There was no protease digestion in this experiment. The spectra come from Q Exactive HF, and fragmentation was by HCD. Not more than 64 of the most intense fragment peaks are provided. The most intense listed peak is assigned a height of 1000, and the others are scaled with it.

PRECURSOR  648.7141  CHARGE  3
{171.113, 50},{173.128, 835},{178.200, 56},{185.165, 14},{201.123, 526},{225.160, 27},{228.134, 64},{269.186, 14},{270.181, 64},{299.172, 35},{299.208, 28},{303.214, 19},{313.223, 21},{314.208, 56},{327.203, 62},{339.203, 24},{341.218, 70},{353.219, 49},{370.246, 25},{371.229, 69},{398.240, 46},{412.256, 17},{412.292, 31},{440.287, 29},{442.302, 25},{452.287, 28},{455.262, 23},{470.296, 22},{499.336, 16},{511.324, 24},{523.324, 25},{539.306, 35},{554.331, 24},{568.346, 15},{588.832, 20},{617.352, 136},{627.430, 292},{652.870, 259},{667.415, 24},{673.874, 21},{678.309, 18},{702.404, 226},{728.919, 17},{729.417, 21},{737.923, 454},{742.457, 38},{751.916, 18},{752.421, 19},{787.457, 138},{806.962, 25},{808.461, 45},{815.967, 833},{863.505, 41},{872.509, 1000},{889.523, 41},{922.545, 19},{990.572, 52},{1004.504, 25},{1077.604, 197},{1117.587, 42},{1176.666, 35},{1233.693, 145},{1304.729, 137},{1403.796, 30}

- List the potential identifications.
  TVIGVAVAGVSTFDPVKRK, probability 99%

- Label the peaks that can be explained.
  872.509 = y_17²⁺, 173.128 = a_2, 815.967 = y_16²⁺, 201.123 = b_2, 737.923 = y_14²⁺, 627.430 = y_5, 652.870 = y_12²⁺, 702.404 = y_13²⁺, 1077.604 = y_9, 1233.693 = y_11, 787.457 = y_15²⁺, 1304.729 = y_12, 617.352 = y_11²⁺, 341.218 = IGVA internal, 371.229 = b_4, 228.134 = GVA internal, 270.181 = VIG internal, 327.203 = GVAV internal, 314.208 = b_3, 990.572 = y_8, 171.113 = IG internal, 353.219 = b_4-H2O, 863.505 = y_17-H2O²⁺, 889.523 = y_7, 742.457 = y_6, 1176.666 = y_10, 539.306 = y_9²⁺, 299.172 = AVAG internal, 1403.796 = y_13, 452.287 = b_5-H2O, 523.324 = b_6-H2O, 806.962 = y_16-H2O²⁺, 442.302 = a_5, 470.296 = b_5, 729.417 = y_14-H2O²⁺ iso1, 303.214 = y_2, 728.919 = y_14-H2O²⁺

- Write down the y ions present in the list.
  y2, y5, y6, y7, y8, y9, y10, y11, y12, y13, y14, y15, y16 and y17.

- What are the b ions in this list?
  b2, b3, b4 and b5.

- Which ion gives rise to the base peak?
  The peak at m/z 872.509 belongs to y_17²⁺, i.e. the last 17 residues (IGVAVAGVSTFDPVKRK), charge 2+.

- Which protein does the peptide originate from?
  Ultraviolet-B-repressible protein (LOC112284044, A0A7I4EAW8), residues 110 to 128; it is shared, with other genes numbering 2.